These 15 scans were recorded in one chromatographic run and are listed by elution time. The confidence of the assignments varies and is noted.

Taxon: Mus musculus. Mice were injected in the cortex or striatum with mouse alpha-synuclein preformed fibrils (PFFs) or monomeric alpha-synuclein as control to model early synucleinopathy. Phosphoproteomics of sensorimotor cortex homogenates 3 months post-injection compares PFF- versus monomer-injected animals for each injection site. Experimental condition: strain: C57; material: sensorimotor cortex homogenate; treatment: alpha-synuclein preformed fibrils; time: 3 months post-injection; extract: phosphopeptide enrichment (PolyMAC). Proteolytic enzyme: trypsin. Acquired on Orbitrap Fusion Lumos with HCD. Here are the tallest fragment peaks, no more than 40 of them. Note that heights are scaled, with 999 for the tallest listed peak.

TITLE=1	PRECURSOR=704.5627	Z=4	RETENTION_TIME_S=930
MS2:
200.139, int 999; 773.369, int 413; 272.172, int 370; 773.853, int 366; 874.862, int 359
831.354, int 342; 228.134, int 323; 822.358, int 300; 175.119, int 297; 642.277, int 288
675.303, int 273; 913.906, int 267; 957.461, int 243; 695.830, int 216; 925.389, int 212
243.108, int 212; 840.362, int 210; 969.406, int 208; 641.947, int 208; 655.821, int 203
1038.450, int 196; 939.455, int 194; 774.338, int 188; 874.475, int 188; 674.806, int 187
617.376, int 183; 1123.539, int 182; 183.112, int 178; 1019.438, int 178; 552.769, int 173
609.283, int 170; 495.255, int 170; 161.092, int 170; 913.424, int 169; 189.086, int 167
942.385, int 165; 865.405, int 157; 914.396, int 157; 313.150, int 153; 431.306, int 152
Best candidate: NLAKPGVTSTSDS[Phospho]EDEDDQEGEKKR, 55%; alternatively NLAKPGVTSTS[Phospho]DSEDEDDQEGEKKR, 40%
The fragments leave the site open.
Protein's organism: Mus musculus
Interpreted peaks (top candidate):
175.119 → y1
200.139 → a2
228.134 → b2
431.306 → y3
495.255 → y8^2
552.769 → y9^2
617.376 → y5
674.806 → y11^2
675.303 → y11^2 13C
831.354 → y14-98^2
874.475 → y7
874.862 → y15-98^2
925.389 → y16-98^2
1019.438 → y18-98^2

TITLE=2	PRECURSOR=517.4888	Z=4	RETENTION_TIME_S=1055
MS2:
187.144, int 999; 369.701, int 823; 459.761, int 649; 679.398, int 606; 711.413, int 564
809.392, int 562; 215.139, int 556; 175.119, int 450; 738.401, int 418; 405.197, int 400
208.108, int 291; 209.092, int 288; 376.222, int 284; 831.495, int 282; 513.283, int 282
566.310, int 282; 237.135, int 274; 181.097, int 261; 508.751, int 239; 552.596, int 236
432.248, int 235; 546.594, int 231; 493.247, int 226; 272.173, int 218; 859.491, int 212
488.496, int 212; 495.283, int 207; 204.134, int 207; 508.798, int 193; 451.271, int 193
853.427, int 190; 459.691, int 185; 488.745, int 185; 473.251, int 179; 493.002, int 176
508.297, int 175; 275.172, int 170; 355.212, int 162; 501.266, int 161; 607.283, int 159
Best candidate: TLVHSSS[Phospho]DGHIDPQHTAGK, 45%; alternatively TLVHSS[Phospho]SDGHIDPQHTAGK, 30%; alternatively TLVHS[Phospho]SSDGHIDPQHTAGK, 25%
The fragments leave the site open.
Protein's organism: Mus musculus
Interpreted peaks (top candidate):
187.144 → a2
204.134 → y2
215.139 → b2
237.135 → VH internal
275.172 → y3
369.701 → y7^2
376.222 → y4
405.197 → b8-98^2
451.271 → b4
493.002 → p-98^4
513.283 → y5
738.401 → y7
809.392 → b8-98
853.427 → y8

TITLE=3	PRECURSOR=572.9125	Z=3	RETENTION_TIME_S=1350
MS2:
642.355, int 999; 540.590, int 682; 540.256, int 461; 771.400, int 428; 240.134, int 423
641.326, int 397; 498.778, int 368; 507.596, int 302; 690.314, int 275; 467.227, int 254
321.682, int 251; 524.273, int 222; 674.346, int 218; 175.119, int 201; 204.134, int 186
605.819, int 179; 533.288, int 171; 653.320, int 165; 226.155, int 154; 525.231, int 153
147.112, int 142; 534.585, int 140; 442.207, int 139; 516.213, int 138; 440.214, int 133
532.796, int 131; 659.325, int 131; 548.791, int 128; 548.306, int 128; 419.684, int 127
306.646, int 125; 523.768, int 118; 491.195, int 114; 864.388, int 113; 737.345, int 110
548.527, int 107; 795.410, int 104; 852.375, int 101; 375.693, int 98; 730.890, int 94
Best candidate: [Acetyl]-S[Phospho]KSES[Phospho]PKEPEQLR, 95%
Formula: C65H111N19O31P2 | Protein's organism: Mus musculus | Stretches of unproven order: S1-K2, S3-S5, P6-K7, P9-L12
Interpreted peaks:
175.119 → y1
226.155 → PK internal
240.134 → b2-98
321.682 → y5^2
498.778 → y8^2
533.288 → y9-98^2
540.256 → p-98^3
540.590 → p-98^3 13C
641.326 → y11-98^2
642.355 → y5
690.314 → y11^2
771.400 → y6

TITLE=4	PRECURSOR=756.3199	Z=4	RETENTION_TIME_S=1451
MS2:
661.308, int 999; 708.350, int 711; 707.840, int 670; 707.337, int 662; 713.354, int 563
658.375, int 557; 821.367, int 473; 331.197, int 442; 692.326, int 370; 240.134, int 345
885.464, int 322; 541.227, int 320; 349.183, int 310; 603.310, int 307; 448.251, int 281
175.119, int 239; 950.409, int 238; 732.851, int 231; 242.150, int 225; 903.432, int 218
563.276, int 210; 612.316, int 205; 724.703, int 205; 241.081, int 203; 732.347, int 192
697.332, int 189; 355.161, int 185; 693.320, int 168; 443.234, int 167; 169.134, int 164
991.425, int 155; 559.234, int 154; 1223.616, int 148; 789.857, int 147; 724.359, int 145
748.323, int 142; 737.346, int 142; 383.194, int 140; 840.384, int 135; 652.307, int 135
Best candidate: IQQQAGTVPHSQEEDS[Phospho]QEEEEDVSSR, 35%; alternatively IQQQAGTVPHS[Phospho]QEEDSQEEEEDVSSR, 30%; alternatively IQQQAGT[Phospho]VPHSQEEDSQEEEEDVSSR, 20%
The fragments leave the site open.
Protein's organism: Mus musculus
Interpreted peaks (top candidate):
175.119 → y1
242.150 → b2
349.183 → y3
448.251 → y4
563.276 → y5
692.326 → y6
821.367 → y7
950.409 → y8

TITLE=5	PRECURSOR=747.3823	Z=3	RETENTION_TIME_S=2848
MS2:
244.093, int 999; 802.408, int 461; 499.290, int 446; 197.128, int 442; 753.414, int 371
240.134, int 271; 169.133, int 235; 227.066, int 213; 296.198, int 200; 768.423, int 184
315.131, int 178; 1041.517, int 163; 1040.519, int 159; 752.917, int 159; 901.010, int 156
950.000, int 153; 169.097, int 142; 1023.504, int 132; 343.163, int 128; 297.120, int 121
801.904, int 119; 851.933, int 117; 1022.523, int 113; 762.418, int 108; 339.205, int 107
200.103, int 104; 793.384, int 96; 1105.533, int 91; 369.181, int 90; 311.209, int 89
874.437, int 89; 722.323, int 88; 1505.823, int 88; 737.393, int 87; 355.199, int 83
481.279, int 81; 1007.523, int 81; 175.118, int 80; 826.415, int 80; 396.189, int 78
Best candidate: DQVPVVPGSLKGQS[Phospho]PTAPGPTK, 90%
Formula: C95H159N26O34P | Protein's organism: Mus musculus | Stretches of unproven order: D1-Q2, P4-V6, P7-S14, P15-A17, P18-K22
Interpreted peaks:
227.066 → b2-17
244.093 → b2
296.198 → VPV internal
343.163 → b3
355.199 → PGSL internal
481.279 → y5-18
499.290 → y5
752.917 → y16-98^2
768.423 → y8
793.384 → y16-17^2
801.904 → y16^2
1022.523 → y11-98

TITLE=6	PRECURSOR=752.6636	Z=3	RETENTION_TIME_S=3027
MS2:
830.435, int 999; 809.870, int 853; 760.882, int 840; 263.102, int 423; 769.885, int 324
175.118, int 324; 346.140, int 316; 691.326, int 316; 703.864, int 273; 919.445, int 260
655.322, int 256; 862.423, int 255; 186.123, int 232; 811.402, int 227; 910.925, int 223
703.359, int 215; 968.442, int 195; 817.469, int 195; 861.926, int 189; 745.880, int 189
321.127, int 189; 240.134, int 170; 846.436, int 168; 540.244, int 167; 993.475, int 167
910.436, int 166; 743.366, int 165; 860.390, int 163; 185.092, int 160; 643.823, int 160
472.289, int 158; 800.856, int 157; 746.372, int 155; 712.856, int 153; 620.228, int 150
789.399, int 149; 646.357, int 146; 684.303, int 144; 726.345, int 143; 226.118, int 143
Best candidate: [Acetyl]-MFDTTPHSGRSS[Phospho]PSSSPSLR, 65%; alternatively [Acetyl]-MFDTTPHSGRS[Phospho]SPSSSPSLR, 15%; alternatively [Acetyl]-MFDTTPHS[Phospho]GRSSPSSSPSLR, 10%
The fragments leave the site open.
Protein's organism: Mus musculus
Interpreted peaks (top candidate):
175.118 → y1
185.092 → PS internal
263.102 → FD internal
321.127 → b2
472.289 → y4
620.228 → b5-18
643.823 → y13-98^2
646.357 → y6
684.303 → y13-17^2
760.882 → y15-98^2
800.856 → y15-18^2
809.870 → y15^2
811.402 → y16-98^2
830.435 → y8
860.390 → y16^2
861.926 → y17-98^2
862.423 → y17-98^2 13C
910.925 → y17^2
919.445 → y18-98^2
968.442 → y18^2

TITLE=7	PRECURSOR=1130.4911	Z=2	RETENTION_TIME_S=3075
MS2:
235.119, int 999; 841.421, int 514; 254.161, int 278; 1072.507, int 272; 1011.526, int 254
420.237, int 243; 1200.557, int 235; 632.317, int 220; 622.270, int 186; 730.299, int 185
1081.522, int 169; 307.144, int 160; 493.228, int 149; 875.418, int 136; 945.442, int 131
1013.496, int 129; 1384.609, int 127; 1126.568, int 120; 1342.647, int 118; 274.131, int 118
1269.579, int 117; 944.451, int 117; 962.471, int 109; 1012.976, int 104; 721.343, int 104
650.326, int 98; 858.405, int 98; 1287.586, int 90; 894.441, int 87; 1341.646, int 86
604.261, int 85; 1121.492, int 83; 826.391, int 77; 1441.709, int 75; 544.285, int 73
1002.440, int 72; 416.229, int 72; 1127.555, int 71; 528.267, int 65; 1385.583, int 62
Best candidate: HPSIETLDS[Phospho]PTGSHVEWC[Carbamidomethyl]K, 45%; alternatively HPS[Phospho]IETLDSPTGSHVEWC[Carbamidomethyl]K, 40%; alternatively HPSIET[Phospho]LDSPTGSHVEWC[Carbamidomethyl]K, 15%
The fragments leave the site open.
Protein's organism: Mus musculus
Interpreted peaks (top candidate):
235.119 → b2
307.144 → y2
493.228 → y3
604.261 → y4-18
622.270 → y4
721.343 → y5
858.405 → y6
875.418 → b8-18
945.442 → y7
962.471 → b9-98
1002.440 → y8
1012.976 → y18-98^2
1081.522 → p-98^2
1121.492 → p-18^2
1200.557 → y10
1269.579 → y11-98
1384.609 → y12-98
1441.709 → b14-98

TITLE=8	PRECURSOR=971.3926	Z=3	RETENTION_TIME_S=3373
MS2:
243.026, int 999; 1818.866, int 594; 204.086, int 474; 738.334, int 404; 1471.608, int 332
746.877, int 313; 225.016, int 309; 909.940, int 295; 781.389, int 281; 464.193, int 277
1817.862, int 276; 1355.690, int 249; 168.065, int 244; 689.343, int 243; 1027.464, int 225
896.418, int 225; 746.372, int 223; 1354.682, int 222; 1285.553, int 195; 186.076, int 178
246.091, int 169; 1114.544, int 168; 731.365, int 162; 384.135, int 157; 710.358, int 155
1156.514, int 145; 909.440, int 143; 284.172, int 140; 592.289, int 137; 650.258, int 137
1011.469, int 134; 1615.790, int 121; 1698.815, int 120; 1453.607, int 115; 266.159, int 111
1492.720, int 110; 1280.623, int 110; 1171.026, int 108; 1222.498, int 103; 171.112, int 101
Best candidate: MNC[Carbamidomethyl]S[Phospho]PTSQIDNIGEEEMDASTTHHK, 75%; alternatively MNC[Carbamidomethyl]SPTS[Phospho]QIDNIGEEEMDASTTHHK, 10%; alternatively MNC[Carbamidomethyl]SPT[Phospho]SQIDNIGEEEMDASTTHHK, 5%
The fragments leave the site open.
Protein's organism: Mus musculus
Interpreted peaks (top candidate):
246.091 → b2
266.159 → y2-18
284.172 → y2
710.358 → y6
781.389 → y7
896.418 → y8
1027.464 → y9
1156.514 → y10
1285.553 → y11
1453.607 → y13-18
1471.608 → y13

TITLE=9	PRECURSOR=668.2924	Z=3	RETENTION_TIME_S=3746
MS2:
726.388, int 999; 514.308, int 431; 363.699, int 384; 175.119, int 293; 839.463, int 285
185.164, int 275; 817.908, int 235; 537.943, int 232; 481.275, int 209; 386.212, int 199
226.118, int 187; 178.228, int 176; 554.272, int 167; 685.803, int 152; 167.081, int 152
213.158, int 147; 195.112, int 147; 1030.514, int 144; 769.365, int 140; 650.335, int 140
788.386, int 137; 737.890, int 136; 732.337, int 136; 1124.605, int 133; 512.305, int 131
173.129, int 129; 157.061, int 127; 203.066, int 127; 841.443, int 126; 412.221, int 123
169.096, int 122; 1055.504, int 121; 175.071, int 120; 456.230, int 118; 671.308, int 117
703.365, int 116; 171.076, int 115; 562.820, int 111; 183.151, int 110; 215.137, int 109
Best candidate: SDSC[Carbamidomethyl]S[Phospho]DFTAILPDKPNR, 50%; alternatively SDS[Phospho]C[Carbamidomethyl]SDFTAILPDKPNR, 40%; alternatively S[Phospho]DSC[Carbamidomethyl]SDFTAILPDKPNR, 5%
The fragments leave the site open.
Protein's organism: Mus musculus
Interpreted peaks (top candidate):
175.071 → a2
175.119 → y1
203.066 → b2
363.699 → y6^2
386.212 → y3
512.305 → y9^2
514.308 → y4
562.820 → y10^2
726.388 → y6
839.463 → y7

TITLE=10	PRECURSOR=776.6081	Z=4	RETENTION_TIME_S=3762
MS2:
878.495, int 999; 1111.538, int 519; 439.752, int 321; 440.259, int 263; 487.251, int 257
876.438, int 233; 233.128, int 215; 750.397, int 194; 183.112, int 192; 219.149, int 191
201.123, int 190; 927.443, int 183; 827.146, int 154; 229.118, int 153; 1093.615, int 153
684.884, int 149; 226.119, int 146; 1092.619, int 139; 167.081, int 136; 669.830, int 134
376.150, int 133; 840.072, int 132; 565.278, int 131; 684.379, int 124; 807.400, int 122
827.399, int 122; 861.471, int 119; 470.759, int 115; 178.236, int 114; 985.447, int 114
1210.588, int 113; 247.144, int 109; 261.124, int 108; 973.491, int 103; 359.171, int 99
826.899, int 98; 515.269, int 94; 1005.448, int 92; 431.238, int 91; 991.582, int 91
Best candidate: LDPY[Phospho]DSSEDDKEYVGFATLPNQVHRK, 25%; alternatively LDPYDS[Phospho]SEDDKEYVGFATLPNQVHRK, 10%; alternatively LDPYDSS[Phospho]EDDKEYVGFATLPNQVHRK, 10%; alternatively LDPYDSSEDDKEY[Phospho]VGFATLPNQVHRK, 10%
The fragments leave the site open.
Interpreted peaks (top candidate):
201.123 → a2
229.118 → b2
431.238 → y7-17^2
439.752 → y7^2
684.379 → y12^2
684.884 → y12^2 13C
807.400 → y21^3
861.471 → y7-17
878.495 → y7
991.582 → y8
1092.619 → y9
1093.615 → y9 13C
1210.588 → y21^2

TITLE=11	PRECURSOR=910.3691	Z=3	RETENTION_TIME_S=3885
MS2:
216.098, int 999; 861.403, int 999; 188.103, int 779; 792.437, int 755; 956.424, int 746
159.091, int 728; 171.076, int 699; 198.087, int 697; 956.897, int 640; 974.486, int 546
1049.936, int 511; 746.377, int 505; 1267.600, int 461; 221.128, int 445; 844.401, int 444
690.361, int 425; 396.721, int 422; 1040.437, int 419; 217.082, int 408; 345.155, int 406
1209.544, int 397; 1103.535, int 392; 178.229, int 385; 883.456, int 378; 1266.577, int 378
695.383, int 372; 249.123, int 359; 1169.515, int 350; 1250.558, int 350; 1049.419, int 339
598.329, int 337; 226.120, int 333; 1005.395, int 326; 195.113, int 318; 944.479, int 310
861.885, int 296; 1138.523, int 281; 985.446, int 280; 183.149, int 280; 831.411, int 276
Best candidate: NTFTAWS[Phospho]EEDSDYEIDDRDVNK, 45%; alternatively NTFTAWSEEDS[Phospho]DYEIDDRDVNK, 30%; alternatively NTFT[Phospho]AWSEEDSDYEIDDRDVNK, 10%
The fragments leave the site open.
Protein's organism: Mus musculus
Interpreted peaks (top candidate):
159.091 → Imm-W
188.103 → a2
198.087 → b2-18
216.098 → b2
345.155 → b3-18
746.377 → y6
861.403 → y7
974.486 → y8
1103.535 → y9
1266.577 → y10

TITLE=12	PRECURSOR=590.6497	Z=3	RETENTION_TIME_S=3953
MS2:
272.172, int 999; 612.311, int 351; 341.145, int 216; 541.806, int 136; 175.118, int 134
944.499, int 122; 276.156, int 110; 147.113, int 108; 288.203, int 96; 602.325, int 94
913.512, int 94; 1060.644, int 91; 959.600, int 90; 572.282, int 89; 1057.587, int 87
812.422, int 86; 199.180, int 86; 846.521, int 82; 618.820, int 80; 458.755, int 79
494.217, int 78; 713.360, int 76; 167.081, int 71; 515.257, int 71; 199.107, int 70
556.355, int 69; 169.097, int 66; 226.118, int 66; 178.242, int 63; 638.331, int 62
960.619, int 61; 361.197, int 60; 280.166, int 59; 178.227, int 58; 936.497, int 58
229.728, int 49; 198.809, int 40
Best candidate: LLS[Phospho]PRPSLLTPAGDPR, 80%; alternatively LLSPRPS[Phospho]LLTPAGDPR, 10%
The fragments leave the site open.
Protein's organism: Mus musculus
Interpreted peaks (top candidate):
169.097 → PA internal
175.118 → y1
199.107 → TP internal
199.180 → a2
226.118 → PAG internal
272.172 → y2
341.145 → PAGD internal
515.257 → y5
612.311 → y6
713.360 → y7
846.521 → b8-98
944.499 → b8
959.600 → b9-98
1057.587 → b9
1060.644 → b10-98

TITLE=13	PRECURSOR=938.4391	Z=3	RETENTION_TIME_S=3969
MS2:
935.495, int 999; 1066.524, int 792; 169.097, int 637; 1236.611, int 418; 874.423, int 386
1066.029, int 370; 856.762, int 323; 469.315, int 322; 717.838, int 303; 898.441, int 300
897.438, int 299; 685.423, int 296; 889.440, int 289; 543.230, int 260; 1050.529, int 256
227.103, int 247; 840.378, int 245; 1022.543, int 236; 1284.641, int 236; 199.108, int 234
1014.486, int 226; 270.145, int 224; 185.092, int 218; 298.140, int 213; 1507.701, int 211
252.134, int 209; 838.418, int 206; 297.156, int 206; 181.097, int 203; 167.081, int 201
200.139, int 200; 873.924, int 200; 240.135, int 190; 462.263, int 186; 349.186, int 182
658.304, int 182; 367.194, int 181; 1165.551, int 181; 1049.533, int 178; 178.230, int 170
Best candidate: KLQVPTPEEMSNLT[Phospho]PESS[Phospho]PELAKK, 40%; alternatively KLQVPTPEEMSNLT[Phospho]PES[Phospho]SPELAKK, 10%
The fragments leave the site open.
Interpreted peaks (top candidate):
469.315 → b4
685.423 → y6
1022.543 → b9
1165.551 → y10

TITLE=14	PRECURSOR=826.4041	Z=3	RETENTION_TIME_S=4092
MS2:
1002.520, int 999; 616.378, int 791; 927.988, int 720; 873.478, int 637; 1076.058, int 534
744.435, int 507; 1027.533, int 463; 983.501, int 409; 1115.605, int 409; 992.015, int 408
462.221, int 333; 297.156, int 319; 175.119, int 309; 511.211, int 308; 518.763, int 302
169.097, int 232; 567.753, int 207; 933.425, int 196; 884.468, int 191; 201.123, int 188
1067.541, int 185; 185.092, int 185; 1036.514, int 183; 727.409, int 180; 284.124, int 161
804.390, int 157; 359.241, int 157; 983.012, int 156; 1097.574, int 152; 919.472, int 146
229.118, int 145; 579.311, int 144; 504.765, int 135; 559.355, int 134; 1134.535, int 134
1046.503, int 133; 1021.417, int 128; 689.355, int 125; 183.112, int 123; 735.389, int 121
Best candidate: LDPAQSAS[Phospho]RENLLEEQGSIALR, 90%; alternatively LDPAQS[Phospho]ASRENLLEEQGSIALR, 5%
The fragments leave the site open.
Formula: C100H170N31O40P | Protein's organism: Mus musculus | Stretches of unproven order: L1-D2, P3-L12, S18-I19, A20-L21
Interpreted peaks (top candidate):
169.097 → PA internal
175.119 → y1
201.123 → a2
229.118 → b2
284.124 → DPA internal
297.156 → PAQ internal
359.241 → y3
559.355 → y5
616.378 → y6
689.355 → b13-98^2
727.409 → y7-17
744.435 → y7
873.478 → y8
884.468 → y16-98^2
927.988 → y17-98^2
992.015 → y18-98^2
1002.520 → y9
1027.533 → y19-98^2
1076.058 → y20-98^2
1115.605 → y10

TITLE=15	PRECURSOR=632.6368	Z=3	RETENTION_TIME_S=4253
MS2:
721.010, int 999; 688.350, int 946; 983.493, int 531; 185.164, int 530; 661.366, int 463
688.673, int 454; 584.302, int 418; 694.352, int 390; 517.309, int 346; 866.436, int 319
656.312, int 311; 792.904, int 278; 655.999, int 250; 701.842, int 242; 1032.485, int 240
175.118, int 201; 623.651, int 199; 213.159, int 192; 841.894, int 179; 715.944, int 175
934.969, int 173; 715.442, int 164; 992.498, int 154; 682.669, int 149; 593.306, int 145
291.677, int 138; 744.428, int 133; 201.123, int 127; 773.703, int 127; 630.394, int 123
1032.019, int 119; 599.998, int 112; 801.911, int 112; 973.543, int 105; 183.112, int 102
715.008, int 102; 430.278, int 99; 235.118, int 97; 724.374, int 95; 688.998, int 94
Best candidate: EVAEVS[Phospho]PMSAANISIAAR, 90%
Formula: C76H131N22O30PS | Protein's organism: Mus musculus | Stretches of unproven order: E1-M8, S9-A11, I15-A17
Interpreted peaks:
175.118 → y1
201.123 → a2
430.278 → y4
517.309 → y5
630.394 → y6
744.428 → y7
973.543 → y10